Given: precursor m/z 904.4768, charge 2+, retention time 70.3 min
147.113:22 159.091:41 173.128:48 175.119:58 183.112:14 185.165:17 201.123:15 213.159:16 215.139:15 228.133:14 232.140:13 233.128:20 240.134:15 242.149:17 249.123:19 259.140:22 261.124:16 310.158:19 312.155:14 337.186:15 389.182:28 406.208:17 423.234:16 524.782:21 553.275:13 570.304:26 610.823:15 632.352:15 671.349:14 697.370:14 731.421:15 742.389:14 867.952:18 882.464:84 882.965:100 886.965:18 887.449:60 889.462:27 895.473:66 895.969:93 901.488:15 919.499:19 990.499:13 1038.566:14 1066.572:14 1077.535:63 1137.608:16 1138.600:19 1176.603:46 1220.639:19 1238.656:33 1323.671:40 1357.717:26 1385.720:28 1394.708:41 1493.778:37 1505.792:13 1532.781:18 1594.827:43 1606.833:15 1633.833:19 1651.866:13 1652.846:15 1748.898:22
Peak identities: 895.969 is precursor-NH3++, 895.473 is precursor-H2O++, 1077.535 is y9, 175.119 is y1, 173.128 is internal TV-CO, 1176.603 is y10, 1594.827 is y14, 1394.708 is y12, 1323.671 is y11, 1493.778 is y13, 1238.656 is b11, 1385.720 is b12, 889.462 is y7, 1357.717 is a12, 570.304 is y4, 259.140 is y2-NH3, 524.782 is b9-H2O++, 1220.639 is b11-H2O, 249.123 is internal TF, 919.499 is b8, 1633.833 is b14, 1532.781 is b13, 406.208 is y3-NH3, 1137.608 is b10, 423.234 is y3, 901.488 is b8-H2O, 201.123 is internal TV, 731.421 is b6, 610.823 is b11-H2O++, 632.352 is b5, 1038.566 is a9, 183.112 is internal TV-H2O, 1066.572 is b9, 742.389 is y6, 671.349 is y5, 990.499 is y8, 553.275 is y4-NH3
Matches: {"[Carbamidomethyl]-RTVAFVSTFATFFTR": "favoured"}
Neutral mass: 1806.939 Da

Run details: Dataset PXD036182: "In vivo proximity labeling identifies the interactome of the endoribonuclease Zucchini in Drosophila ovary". Species sampled: Drosophila melanogaster. The sample: material: ovary; genotype: transgenic Zucchini-TurboID; treatment: bait: Zucchini-TurboID; extract: streptavidin-enriched biotinylated peptides. Proteins were digested with trypsin. Fragment spectra were generated by HCD and measured on Orbitrap Eclipse.